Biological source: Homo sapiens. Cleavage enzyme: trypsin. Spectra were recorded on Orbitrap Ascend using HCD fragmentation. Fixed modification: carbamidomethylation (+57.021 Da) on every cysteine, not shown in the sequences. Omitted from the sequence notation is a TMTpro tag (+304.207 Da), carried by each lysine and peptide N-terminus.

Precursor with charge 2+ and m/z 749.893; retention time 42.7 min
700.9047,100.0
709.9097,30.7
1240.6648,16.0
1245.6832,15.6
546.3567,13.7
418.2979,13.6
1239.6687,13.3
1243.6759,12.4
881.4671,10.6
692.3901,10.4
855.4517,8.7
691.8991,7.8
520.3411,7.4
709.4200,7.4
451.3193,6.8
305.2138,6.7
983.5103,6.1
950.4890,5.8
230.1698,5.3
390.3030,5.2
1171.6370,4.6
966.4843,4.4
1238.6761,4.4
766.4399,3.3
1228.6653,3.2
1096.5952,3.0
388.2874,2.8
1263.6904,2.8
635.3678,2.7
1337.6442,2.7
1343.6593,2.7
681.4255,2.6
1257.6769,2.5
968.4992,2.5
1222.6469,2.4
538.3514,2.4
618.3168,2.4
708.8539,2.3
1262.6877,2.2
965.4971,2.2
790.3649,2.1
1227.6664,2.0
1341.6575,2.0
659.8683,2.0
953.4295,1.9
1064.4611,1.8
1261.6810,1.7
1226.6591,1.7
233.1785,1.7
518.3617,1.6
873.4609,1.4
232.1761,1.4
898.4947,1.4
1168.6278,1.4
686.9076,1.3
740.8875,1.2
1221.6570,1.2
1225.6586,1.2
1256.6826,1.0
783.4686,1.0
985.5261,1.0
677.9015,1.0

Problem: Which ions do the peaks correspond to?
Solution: 451.3193 is y1 +K, 618.3168 is y2 +S(ph), 790.3649 is y4 +GD, 953.4295 is y5 +Y, 418.2979 is b1 +L, 546.3567 is b2 +Q, 709.4200 is b3 +Y, 766.4399 is b4 +G, 881.4671 is b5 +D, 520.3411 is y2-H3PO4, 635.3678 is y3-H3PO4, 855.4517 is y5-H3PO4, 983.5103 is y6-H3PO4, 1064.4611 is y6-NH3, 692.3901 is b3-NH3, 950.4890 is b6-H3PO4, 390.3030 is a1, 518.3617 is a2, 681.4255 is a3, 700.9047 is precursor-H3PO4²⁺, 740.8875 is precursor-H2O²⁺, 305.2138 is whole tag

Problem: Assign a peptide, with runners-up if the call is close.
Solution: LQYGDS(ph)K
Estimated confidence: 99%
Lower-ranked matches: none

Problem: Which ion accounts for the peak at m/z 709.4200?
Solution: That peak, m/z 709.4200, is b3: the first 3 residues (LQY), charge 1+.